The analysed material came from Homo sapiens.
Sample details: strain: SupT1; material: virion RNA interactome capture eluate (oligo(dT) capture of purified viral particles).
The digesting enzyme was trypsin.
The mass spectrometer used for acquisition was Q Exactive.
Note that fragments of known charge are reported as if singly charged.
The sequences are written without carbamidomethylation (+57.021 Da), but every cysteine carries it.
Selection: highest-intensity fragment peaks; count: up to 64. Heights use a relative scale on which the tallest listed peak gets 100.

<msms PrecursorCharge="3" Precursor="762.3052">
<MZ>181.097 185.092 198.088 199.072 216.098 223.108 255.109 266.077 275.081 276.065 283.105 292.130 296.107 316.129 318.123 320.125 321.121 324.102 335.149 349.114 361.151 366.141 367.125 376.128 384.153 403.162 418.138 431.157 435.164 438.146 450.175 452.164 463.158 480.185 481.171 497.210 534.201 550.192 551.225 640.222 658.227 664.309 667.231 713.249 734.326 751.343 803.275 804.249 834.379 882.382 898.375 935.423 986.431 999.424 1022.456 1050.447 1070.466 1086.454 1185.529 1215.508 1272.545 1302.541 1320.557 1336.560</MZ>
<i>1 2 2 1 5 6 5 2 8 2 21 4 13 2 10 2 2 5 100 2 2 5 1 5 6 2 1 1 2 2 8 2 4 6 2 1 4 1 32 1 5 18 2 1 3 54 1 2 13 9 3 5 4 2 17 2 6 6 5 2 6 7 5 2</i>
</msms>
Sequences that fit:
1. N(-nh3)GQTNCYQSYSTM(ox)SITDCR - 70%
Observed mass: 2283.894 Da
Explained peaks: 198.09 [int(TN-H2O)], 216.10 [int(TN)], 255.11 [a3], 266.08 [b3-NH3], 275.08 [int(NC)], 276.07 [int(DC)], 283.11 [b3], 292.13 [int(YQ)], 296.11 [int(CY-CO)], 318.12 [y2-NH3], 324.10 [int(CY)], 335.15 [y2], 366.14 [b4-H2O], 367.13 [b4-NH3], 376.13 [int(TNC)], 384.15 [b4], 438.15 [int(NCY)], 450.18 [y3], 480.19 [b5-H2O], 481.17 [b5-NH3], 534.20 [y4-NH3], 551.23 [y4], 640.22 [b6-H2O], 658.23 [b6], 664.31 [y5], 751.34 [y6], 803.28 [b7-H2O], 834.38 [y7-CH4SO], 898.38 [y7], 935.42 [y8-CH4SO], 999.42 [y8], 1022.46 [y9-CH4SO], 1086.45 [y9], 1185.53 [y10-CH4SO], 1336.56 [y11]